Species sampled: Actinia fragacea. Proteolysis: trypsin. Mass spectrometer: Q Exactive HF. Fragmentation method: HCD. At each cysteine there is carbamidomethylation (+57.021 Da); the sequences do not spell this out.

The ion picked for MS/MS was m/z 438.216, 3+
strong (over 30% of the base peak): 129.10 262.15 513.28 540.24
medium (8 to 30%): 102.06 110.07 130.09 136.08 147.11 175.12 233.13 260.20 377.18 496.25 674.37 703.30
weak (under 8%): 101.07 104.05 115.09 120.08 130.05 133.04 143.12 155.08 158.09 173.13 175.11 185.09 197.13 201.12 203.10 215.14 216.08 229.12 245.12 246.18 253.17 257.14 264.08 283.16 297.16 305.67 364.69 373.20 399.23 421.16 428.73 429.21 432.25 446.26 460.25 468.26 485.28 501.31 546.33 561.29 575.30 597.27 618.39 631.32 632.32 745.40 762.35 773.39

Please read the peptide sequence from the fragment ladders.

At charge 3+, a precursor m/z of 438.216 gives a neutral mass of 1311.626 Da.

y ladder, starting at 19.018 for water plus a proton, read from the C-terminus:
y1 175.12: +156.10 = R
y2 262.15: +87.03 = S
y3 377.18: +115.03 = D
y4 540.24: +163.06 = Y
y5 703.30: +163.06 = Y
MH+ minus the last y ion: 609.33 = an unresolved gap

From a start of one proton (1.007), the b ions read from the N-terminal end:
b? 399.23: +398.22 = an unresolved gap
b? 513.28: +114.05 = N
b? 773.39: +260.11 = a gap that fits L/I + M(+15.99), or P + Y (order open)

From b 513.28, y 703.30 and the neutral mass: 97.06 = P

Sequence with mass gaps: [gap 398.22]NPYYDSR.

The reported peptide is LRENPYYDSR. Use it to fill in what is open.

398.22 = LRE (calculated 398.228)
Total: 1311.621 Da calculated, 1311.626 Da from the precursor.

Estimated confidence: confident, 99%
Labelled peaks:
y1: 175.12
y2: 262.15
y3: 377.18
y4: 540.24
y5: 703.30
b3: 399.23
b4: 513.28
b4^2: 257.14
b5^2: 305.67
b6: 773.39
y1-NH3: 158.09
y2-NH3: 245.12
b2-NH3: 253.17
b4-NH3: 496.25
b5-NH3^2: 297.16
a4: 485.28
a6: 745.40
imm. E: 102.06
imm. Y: 136.08